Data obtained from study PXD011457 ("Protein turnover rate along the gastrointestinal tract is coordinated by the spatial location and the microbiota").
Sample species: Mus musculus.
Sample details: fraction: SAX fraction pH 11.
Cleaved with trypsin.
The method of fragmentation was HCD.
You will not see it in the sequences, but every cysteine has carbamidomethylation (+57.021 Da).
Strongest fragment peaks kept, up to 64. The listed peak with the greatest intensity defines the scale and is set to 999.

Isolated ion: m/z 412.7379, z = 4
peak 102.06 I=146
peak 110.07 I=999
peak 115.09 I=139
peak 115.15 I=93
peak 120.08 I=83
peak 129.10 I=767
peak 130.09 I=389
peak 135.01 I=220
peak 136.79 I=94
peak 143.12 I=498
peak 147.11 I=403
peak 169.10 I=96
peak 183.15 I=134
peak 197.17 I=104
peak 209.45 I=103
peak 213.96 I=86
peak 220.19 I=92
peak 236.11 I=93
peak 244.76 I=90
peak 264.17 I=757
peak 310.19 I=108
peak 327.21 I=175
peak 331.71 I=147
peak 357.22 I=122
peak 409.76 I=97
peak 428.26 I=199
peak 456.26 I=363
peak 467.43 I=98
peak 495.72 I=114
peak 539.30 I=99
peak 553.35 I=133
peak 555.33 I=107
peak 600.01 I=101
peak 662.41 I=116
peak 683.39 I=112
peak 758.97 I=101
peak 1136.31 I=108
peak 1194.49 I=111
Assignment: GLREVQEPRLVSHK
Probability: 0.90
Lower-ranked matches: none
Modified residues: none
Chemical formula: C71H122N24O21
Calculated monoisotopic mass: 1646.9216 Da
Cleavages seen: 5 of 13
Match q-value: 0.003
From protein: Guanylin (Guca2a, P33680)
Observed mass: 1646.922 Da
Annotation:
peak 102.06 I=146 "imm. E"
peak 110.07 I=999 "imm. H"
peak 115.09 I=139 "unknown"
peak 115.15 I=93 "unknown"
peak 120.08 I=83 "unknown"
peak 129.10 I=767 "y1-H2O"
peak 130.09 I=389 "y1-NH3"
peak 135.01 I=220 "unknown"
peak 136.79 I=94 "unknown"
peak 143.12 I=498 "a2"
peak 147.11 I=403 "y1"
peak 169.10 I=96 "unknown"
peak 183.15 I=134 "unknown"
peak 197.17 I=104 "unknown"
peak 209.45 I=103 "unknown"
peak 213.96 I=86 "unknown"
peak 220.19 I=92 "unknown"
peak 236.11 I=93 "unknown"
peak 244.76 I=90 "unknown"
peak 264.17 I=757 "unknown"
peak 310.19 I=108 "b3-NH3"
peak 327.21 I=175 "b3"
peak 331.71 I=147 "unknown"
peak 357.22 I=122 "unknown"
peak 409.76 I=97 "y7-H2O 2+"
peak 428.26 I=199 "a4"
peak 456.26 I=363 "b4"
peak 467.43 I=98 "unknown"
peak 495.72 I=114 "unknown"
peak 539.30 I=99 "unknown"
peak 553.35 I=133 "int PRLVS"
peak 555.33 I=107 "b5"
peak 600.01 I=101 "unknown"
peak 662.41 I=116 "unknown"
peak 683.39 I=112 "b6"
peak 758.97 I=101 "unknown"
peak 1136.31 I=108 "unknown"
peak 1194.49 I=111 "unknown"